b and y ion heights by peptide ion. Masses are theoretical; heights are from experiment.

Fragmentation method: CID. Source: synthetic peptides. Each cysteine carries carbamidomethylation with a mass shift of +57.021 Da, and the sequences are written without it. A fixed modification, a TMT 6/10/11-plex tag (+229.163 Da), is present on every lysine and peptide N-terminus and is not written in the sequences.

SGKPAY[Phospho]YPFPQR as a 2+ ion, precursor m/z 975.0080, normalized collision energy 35
{303.178, 0.01} "y2"
{317.202, 0.04} "b1"
{374.224, 0.03} "b2"
{400.230, 0.50} "y3"
{547.299, 0.03} "y4"
{561.244, 0.01} "y8^2"
{571.804, 0.03} "b6^2"
{609.771, 0.01} "y9^2"
{644.352, 0.34} "y5"
{653.336, 0.04} "b7^2"
{701.862, 0.01} "b8^2"
{731.482, 1.00} "b3"
{775.396, 0.04} "b9^2"
{788.400, 0.06} "y10^2"
{807.415, 0.21} "y6"
{816.910, 0.37} "y11^2"
{823.923, 0.02} "b10^2"
{828.534, 0.08} "b4"
{887.952, 0.13} "b11^2"
{899.571, 0.19} "b5"
{1050.444, 0.08} "y7"
{1121.482, 0.08} "y8"
{1142.601, 0.22} "b6"
{1218.534, 0.98} "y9"
{1305.664, 0.18} "b7"
{1402.717, 0.02} "b8"
{1549.786, 0.45} "b9"
{1575.792, 0.04} "y10"
{1632.814, 0.03} "y11"
{1646.838, 0.01} "b10"
{1774.897, 0.06} "b11"

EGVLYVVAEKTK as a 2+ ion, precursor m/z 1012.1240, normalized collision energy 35
{359.213, 0.14} "b1"
{376.276, 0.21} "y1"
{416.234, 0.25} "b2"
{477.323, 0.21} "y2"
{515.303, 0.64} "b3"
{567.368, 0.03} "y6^2"
{616.903, 0.04} "y7^2"
{628.387, 0.68} "b4"
{698.434, 0.09} "y8^2"
{754.976, 0.15} "y9^2"
{773.966, 0.12} "b10^2"
{791.450, 1.00} "b5"
{804.510, 0.06} "y10^2"
{824.490, 0.18} "b11^2"
{833.021, 0.53} "y11^2"
{834.581, 0.59} "y3"
{890.518, 0.86} "b6"
{963.624, 0.44} "y4"
{989.587, 0.81} "b7"
{1034.661, 0.84} "y5"
{1060.624, 0.33} "b8"
{1133.729, 0.95} "y6"
{1189.667, 0.31} "b9"
{1232.798, 0.66} "y7"
{1395.861, 0.63} "y8"
{1508.945, 0.38} "y9"
{1546.925, 0.17} "b10"
{1608.014, 0.05} "y10"
{1647.972, 0.10} "b11"
{1665.035, 0.12} "y11"

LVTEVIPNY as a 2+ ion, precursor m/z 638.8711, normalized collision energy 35
{296.124, 0.02} "y2"
{393.177, 0.81} "y3"
{506.261, 0.04} "y4"
{771.481, 0.06} "b5"
{884.565, 1.00} "b6"

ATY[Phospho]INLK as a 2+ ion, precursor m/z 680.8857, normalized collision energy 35
{301.207, 0.56} "b1"
{358.747, 0.12} "y4^2"
{376.276, 0.98} "y1"
{402.255, 0.20} "b2"
{489.360, 0.52} "y2"
{530.786, 0.04} "y6^2"
{603.403, 1.00} "y3"
{645.285, 0.17} "b3"
{716.487, 0.41} "y4"
{758.369, 0.35} "b4"
{872.412, 0.58} "b5"
{959.516, 0.25} "y5"
{985.496, 0.74} "b6"
{1060.564, 0.95} "y6"